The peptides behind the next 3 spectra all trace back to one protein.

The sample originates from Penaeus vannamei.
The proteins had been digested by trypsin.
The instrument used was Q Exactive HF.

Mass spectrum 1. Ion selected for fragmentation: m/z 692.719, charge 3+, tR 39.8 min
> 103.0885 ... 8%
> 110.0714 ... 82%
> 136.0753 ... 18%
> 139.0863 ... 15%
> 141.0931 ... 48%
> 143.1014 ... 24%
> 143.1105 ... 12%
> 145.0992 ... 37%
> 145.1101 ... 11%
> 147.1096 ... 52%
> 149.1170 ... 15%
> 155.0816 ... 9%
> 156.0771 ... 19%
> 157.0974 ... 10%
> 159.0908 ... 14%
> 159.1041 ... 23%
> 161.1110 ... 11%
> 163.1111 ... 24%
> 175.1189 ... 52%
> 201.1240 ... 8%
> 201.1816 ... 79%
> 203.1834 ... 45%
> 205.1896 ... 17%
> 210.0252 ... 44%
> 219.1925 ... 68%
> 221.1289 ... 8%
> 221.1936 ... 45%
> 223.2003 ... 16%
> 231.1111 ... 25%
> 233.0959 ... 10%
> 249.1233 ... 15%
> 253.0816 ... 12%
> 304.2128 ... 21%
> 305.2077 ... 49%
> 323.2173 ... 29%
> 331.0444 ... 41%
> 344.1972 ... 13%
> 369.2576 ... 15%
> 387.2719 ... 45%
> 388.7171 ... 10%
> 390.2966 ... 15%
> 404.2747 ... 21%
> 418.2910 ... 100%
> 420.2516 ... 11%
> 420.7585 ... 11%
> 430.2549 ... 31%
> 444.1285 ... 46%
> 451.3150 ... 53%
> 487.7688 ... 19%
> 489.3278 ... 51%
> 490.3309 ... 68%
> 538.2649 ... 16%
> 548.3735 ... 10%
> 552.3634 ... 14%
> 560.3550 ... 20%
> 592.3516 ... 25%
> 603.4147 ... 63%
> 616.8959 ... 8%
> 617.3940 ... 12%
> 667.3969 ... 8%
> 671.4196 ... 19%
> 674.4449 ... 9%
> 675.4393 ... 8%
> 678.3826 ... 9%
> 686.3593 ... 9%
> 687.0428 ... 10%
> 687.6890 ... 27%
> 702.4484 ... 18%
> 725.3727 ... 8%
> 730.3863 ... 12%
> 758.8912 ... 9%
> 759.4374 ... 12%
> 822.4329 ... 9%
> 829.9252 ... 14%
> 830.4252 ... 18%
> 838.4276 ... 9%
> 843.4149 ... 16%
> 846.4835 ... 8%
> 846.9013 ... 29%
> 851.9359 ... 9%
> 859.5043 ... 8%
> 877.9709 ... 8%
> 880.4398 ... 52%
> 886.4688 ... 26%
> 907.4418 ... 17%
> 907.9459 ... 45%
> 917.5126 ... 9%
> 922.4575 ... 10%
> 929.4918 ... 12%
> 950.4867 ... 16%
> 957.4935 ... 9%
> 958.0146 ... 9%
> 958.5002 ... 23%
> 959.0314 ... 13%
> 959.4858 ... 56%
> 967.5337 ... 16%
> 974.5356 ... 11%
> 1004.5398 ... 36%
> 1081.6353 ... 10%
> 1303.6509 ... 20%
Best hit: [+304.2054]-IAQAWLDDHDRK[+304.2054] [99%]
Fragment annotation:
110.0714 → immonium H
159.0908 → immonium W
304.2128 → y2^2
390.2966 → a1
418.2910 → b1
430.2549 → y4^2
451.3150 → y1
487.7688 → y5^2
489.3278 → b2
617.3940 → b3
686.3593 → y8-NH3^2
687.0428 → parent-NH3^3
730.3863 → y9^2
829.9252 → y11^2
830.4252 → y11^2 M+1
859.5043 → y4
957.4935 → y5-NH3
974.5356 → y5

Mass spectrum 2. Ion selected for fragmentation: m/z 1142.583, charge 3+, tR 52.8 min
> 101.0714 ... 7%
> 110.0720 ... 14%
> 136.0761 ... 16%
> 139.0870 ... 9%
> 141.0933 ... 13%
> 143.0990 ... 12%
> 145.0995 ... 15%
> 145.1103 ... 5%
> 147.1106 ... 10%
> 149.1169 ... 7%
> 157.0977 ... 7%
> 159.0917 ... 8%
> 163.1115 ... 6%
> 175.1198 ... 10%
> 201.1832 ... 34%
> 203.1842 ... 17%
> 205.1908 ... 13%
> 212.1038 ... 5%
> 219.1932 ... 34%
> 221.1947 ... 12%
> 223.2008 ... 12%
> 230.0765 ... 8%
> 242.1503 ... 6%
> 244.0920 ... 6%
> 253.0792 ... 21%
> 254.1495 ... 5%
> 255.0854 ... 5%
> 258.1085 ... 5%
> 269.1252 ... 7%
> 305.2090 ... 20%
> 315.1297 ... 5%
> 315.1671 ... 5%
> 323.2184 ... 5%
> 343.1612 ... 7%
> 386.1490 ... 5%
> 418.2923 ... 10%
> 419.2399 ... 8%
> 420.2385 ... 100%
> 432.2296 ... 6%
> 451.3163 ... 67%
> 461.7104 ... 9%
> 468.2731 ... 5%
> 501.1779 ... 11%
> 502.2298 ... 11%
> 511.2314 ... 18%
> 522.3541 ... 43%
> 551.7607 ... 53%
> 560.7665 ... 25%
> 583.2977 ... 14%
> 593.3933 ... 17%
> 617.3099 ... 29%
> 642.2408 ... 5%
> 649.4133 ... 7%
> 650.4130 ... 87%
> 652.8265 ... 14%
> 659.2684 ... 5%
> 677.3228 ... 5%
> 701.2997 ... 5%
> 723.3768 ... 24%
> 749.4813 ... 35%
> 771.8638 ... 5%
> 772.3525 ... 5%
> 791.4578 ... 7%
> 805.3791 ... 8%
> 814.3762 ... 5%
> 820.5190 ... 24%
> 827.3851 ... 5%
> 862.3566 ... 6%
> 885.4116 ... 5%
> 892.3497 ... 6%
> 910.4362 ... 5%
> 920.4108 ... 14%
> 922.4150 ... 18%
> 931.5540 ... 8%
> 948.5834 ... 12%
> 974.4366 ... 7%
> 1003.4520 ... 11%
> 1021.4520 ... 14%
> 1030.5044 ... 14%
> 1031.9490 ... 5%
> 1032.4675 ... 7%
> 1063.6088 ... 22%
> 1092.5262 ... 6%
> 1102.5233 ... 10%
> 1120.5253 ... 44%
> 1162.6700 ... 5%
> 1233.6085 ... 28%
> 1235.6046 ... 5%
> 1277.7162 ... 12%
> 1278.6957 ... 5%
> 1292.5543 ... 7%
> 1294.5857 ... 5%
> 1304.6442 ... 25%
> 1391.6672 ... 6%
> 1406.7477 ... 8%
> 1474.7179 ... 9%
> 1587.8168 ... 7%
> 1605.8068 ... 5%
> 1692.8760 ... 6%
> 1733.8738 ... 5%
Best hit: [+304.2054]-DPC[+57.0215]QDTVLASTIQGTQEDVDQAVGAAK[+304.2054] [99%]
Fragment annotation:
101.0714 → immonium Q
157.0977 → VG internal
242.1503 → IQ internal
244.0920 → QD internal
258.1085 → QE internal
315.1297 → DQA internal
343.1612 → VDQ internal
386.1490 → PC[+57.0215]Q internal
420.2385 → b1
451.3163 → y1
501.1779 → PC[+57.0215]QD internal
522.3541 → y2
593.3933 → y3
650.4130 → y4
677.3228 → b3
749.4813 → y5
805.3791 → b4
820.5190 → y6
920.4108 → b5
931.5540 → y7-NH3
948.5834 → y7
1003.4520 → b6-H2O
1021.4520 → b6
1063.6088 → y8
1092.5262 → a7
1102.5233 → b7-H2O
1120.5253 → b7
1162.6700 → y9
1233.6085 → b8
1277.7162 → y10
1304.6442 → b9
1391.6672 → b10
1406.7477 → y11
1474.7179 → b11-H2O
1587.8168 → b12-H2O
1605.8068 → b12
1692.8760 → y14
1733.8738 → b13

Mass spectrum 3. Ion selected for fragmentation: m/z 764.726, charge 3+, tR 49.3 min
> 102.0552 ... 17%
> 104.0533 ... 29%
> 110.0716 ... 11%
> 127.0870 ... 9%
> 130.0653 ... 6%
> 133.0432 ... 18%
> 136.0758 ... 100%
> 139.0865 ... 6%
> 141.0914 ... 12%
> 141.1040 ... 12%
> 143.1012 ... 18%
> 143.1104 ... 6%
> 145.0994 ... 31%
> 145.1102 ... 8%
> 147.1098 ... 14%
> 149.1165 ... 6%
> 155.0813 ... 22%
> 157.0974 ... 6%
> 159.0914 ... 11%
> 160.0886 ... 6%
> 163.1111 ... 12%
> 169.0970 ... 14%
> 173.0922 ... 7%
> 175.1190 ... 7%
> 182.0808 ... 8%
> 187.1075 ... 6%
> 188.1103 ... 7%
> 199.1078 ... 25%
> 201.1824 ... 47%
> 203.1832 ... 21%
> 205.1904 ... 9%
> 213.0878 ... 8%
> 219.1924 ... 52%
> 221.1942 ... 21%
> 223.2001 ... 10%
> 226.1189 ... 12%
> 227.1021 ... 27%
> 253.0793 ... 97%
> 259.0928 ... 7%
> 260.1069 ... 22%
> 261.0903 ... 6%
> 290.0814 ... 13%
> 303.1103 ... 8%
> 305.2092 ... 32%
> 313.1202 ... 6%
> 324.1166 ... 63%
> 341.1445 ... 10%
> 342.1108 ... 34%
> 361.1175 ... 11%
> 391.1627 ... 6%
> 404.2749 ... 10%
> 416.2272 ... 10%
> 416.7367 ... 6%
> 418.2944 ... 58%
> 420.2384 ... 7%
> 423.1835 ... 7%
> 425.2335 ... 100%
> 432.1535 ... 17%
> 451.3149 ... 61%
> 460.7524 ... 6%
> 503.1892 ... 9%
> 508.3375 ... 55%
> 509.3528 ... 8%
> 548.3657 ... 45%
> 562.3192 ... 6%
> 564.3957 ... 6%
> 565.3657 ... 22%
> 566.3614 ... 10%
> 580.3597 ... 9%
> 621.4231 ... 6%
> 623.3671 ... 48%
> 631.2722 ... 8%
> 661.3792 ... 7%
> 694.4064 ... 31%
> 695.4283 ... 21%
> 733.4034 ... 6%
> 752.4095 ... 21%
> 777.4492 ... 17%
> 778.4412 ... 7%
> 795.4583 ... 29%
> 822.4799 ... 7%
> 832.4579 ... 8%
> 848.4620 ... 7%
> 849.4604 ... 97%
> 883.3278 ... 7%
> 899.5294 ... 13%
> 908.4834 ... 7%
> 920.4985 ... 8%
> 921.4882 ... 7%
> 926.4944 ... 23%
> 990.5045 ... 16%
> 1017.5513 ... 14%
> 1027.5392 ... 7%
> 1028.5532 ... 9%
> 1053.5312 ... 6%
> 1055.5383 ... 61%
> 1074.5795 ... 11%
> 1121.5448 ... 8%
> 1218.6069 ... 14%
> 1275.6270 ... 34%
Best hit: [+304.2054]-IFETMEYGPAPEDGK[+304.2054] [99%]
Fragment annotation:
102.0552 → immonium E
104.0533 → immonium M
127.0870 → GP-CO internal
136.0758 → immonium Y
155.0813 → GP internal
169.0970 → PA internal
199.1078 → PE-CO internal
226.1189 → GPA internal
227.1021 → PE internal
261.0903 → ME internal
416.2272 → y5-H2O^2
418.2944 → b1
425.2335 → y5^2
451.3149 → y1
460.7524 → y6^2
508.3375 → y2
565.3657 → b2
623.3671 → y3
694.4064 → b3
752.4095 → y4
777.4492 → b4-H2O
795.4583 → b4
849.4604 → y5
908.4834 → b5-H2O
920.4985 → y6
926.4944 → b5
1017.5513 → y7
1027.5392 → a6
1055.5383 → b6
1074.5795 → y8
1218.6069 → b7
1275.6270 → b8

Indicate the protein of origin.
Putative aldehyde dehydrogenase 5, mitochondrial-like (C7M84_002803, A0A423TPV3).

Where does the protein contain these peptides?
IFETMEYGPAPEDGK (18-32), IAQAWLDDHDRK (33-44), DPCQDTVLASTIQGTQEDVDQAVGAAK (66-92).

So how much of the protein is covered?
Covered residues: 54/112 (48%).